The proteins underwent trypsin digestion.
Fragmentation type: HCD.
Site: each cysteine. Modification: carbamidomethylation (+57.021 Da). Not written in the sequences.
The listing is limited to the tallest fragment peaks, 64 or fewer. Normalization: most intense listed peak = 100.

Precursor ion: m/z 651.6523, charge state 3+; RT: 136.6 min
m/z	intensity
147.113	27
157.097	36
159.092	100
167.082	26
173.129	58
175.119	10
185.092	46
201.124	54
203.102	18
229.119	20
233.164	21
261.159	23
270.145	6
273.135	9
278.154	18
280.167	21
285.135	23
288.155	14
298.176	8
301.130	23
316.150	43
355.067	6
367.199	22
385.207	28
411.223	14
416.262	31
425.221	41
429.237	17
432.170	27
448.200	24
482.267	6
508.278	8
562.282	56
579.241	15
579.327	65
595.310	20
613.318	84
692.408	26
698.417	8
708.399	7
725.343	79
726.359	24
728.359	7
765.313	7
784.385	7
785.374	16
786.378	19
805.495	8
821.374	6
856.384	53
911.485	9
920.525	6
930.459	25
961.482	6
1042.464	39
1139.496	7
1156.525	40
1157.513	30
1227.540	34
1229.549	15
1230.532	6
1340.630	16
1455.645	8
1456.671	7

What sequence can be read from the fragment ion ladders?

Precursor (3+) at m/z 651.6523: neutral mass 1951.935 Da.

y ions in order from the C-terminus, measured from water plus a proton (19.018):
y1 147.113: +128.095 = K
y2 278.154: +131.041 = M
y3 425.221: +147.067 = F
y4 562.282: +137.061 = H
y5 725.343: +163.061 = Y
y6 856.384: +131.041 = M
y7 1042.464: +186.080 = W
y9 1227.540: +185.076 = a gap that fits A + N, or G + Q (order open)
y10 1340.630: +113.090 = L/I
y11 1455.645: +115.015 = D
Gap from the last y ion to MH+: 497.30 = a gap, left open

Here is the b series, read from the N-terminus and starting from a proton (1.007):
b2 185.092: +184.085 = a gap that fits P + S (order open)
b3 298.176: +113.084 = L/I
b4 385.207: +87.031 = S
b6 613.318: +228.111 = a gap that fits D + L/I, or E + V, or M + P (order open)
b(n) 911.485: +298.167 = a gap, left open

Given the precursor mass, the b ion at 385.207 and the y ion at 1455.645 break bonds that are 113.10 apart: L/I

These steps get as far as [184.085]LSLDL[185.076]WMYHFMK, leaving the gaps open. Read L as L or I.

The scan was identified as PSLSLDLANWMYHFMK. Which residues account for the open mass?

PS accounts for the 184.085 gap (calc. 184.085).
AN accounts for the 185.076 gap (calc. 185.080).
The peptide's calculated mass is 1951.932 Da.

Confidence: very strong
Fragment assignments: y1+ = 147.113, a2+ = 157.097, imm W = 159.092, b2-H2O+ = 167.082, internal-SL-CO = 173.129, b2+ = 185.092, internal-SL = 201.124, internal-LD = 229.119, internal-SLS-H2O = 270.145, y4-NH3++ = 273.135, y2+ = 278.154, b3-H2O+ = 280.167, internal-HF = 285.135, internal-SLS = 288.155, b3+ = 298.176, internal-NW = 301.130, internal-SLD = 316.150, b4-H2O+ = 367.199, b4+ = 385.207, y3+ = 425.221, internal-LSLD = 429.237, internal-NWM = 432.170, internal-YHF = 448.200, y4+ = 562.282, internal-MYHF = 579.241, b6-H2O+ = 595.310, b6+ = 613.318, b7-H2O+ = 708.399, y5+ = 725.343, y6+ = 856.384, b9+ = 911.485, y7+ = 1042.464, y9+ = 1227.540, y10+ = 1340.630, y11+ = 1455.645